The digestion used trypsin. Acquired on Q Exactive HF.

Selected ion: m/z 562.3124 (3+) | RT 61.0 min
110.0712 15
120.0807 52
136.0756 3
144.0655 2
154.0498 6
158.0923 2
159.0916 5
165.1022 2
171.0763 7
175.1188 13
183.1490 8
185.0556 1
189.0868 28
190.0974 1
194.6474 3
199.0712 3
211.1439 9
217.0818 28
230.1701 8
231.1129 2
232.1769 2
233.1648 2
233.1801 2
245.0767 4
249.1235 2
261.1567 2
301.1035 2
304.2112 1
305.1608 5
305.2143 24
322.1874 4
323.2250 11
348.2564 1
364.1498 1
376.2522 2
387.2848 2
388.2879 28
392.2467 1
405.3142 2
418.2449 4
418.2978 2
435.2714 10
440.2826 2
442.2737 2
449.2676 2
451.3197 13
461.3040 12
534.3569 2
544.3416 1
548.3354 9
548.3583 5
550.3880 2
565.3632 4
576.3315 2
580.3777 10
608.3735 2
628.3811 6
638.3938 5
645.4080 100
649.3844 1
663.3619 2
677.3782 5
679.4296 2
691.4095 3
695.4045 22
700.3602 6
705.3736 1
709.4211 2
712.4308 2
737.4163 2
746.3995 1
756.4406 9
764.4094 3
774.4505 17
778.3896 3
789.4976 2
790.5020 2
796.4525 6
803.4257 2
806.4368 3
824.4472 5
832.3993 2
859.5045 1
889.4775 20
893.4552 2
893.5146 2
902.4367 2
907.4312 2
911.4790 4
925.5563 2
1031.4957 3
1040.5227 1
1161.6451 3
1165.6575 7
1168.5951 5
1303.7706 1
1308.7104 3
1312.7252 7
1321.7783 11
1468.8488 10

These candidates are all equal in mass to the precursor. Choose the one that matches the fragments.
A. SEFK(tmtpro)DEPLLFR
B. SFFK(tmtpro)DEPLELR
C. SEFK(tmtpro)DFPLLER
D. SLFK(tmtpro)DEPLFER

The answer is SEFK(tmtpro)DEPLLFR, option A. Totals of matched b and y ions: 14 for A, 2 for B, 9 for C and 1 for D.

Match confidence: secure
Peak assignments: 120.0807 -> F immonium, 158.0923 -> y(1)-NH3, 175.1188 -> y(1), 183.1490 -> int. PL-CO, 189.0868 -> a(2), 199.0712 -> b(2)-H2O, 211.1439 -> int. PL, 217.0818 -> b(2), 245.0767 -> int. DE, 305.1608 -> y(2)-NH3, 305.2143 -> whole tag, 322.1874 -> y(2), 364.1498 -> b(3), 418.2449 -> y(3)-NH3, 435.2714 -> y(3), 548.3354 -> int. K(tmtpro)D, 548.3583 -> y(4), 580.3777 -> int. FK(tmtpro), 628.3811 -> y(5)-NH3, 645.4080 -> y(5), 677.3782 -> int. K(tmtpro)DE, 691.4095 -> int. EFK(tmtpro)-H2O, 695.4045 -> int. FK(tmtpro)D, 709.4211 -> int. EFK(tmtpro), 756.4406 -> y(6)-H2O, 774.4505 -> y(6), 796.4525 -> b(4), 824.4472 -> int. EFK(tmtpro)D, 889.4775 -> y(7), 911.4790 -> b(5), 1040.5227 -> b(6), 1303.7706 -> y(8)-H2O, 1321.7783 -> y(8), 1468.8488 -> y(9)